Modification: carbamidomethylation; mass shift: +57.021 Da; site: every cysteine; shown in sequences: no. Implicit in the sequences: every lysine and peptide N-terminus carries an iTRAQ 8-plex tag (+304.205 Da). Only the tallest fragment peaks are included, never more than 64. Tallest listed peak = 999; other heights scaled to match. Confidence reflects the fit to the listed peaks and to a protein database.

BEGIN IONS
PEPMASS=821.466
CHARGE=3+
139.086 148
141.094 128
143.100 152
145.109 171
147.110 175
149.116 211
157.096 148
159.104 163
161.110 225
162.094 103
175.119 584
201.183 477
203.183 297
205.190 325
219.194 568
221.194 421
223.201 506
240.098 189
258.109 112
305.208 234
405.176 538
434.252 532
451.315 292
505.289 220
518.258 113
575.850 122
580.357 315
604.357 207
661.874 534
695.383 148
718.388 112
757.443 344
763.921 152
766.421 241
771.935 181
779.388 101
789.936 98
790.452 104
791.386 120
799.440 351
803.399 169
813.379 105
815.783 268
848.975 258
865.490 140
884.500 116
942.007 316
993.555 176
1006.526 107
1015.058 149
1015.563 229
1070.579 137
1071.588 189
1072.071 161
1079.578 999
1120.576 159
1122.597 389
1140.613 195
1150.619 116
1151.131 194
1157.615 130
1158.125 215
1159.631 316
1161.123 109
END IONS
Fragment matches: [(434.252, "b1"), (451.315, "y1"), (505.289, "b2"), (575.850, "b5^2+"), (580.357, "y2"), (604.357, "b3"), (661.874, "b7^2+"), (695.383, "y3"), (763.921, "b9^2+"), (766.421, "y4"), (799.440, "b10^2+"), (815.783, "prec-NH3^3+"), (848.975, "b11^2+"), (865.490, "y5"), (884.500, "b12^2+"), (942.007, "b13^2+"), (993.555, "y7"), (1006.526, "b14^2+"), (1015.058, "y14^2+"), (1015.563, "y14^2+ M+1"), (1122.597, "y8-H2O"), (1140.613, "y8")]
Matches:
* EAVNKGDFGAVAN(deam)EK (secure)
Modifications: deamidation on N13
Elemental formula: C87[13C]21H176N27[15N]3O34
Monoisotopic mass: 2461.3581 Da
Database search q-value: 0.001
Protein: Photosystem II Psb31 protein domain-containing protein (PTTT1_LOCUS8987, A0A8J9SXJ5)
Species: Phaeodactylum tricornutum

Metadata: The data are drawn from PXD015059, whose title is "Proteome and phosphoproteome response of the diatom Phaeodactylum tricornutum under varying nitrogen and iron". The sample was taken from Phaeodactylum tricornutum. Recorded for this sample: material: cells. Peptides were produced with trypsin as the protease. Spectrometer: LTQ Orbitrap Velos.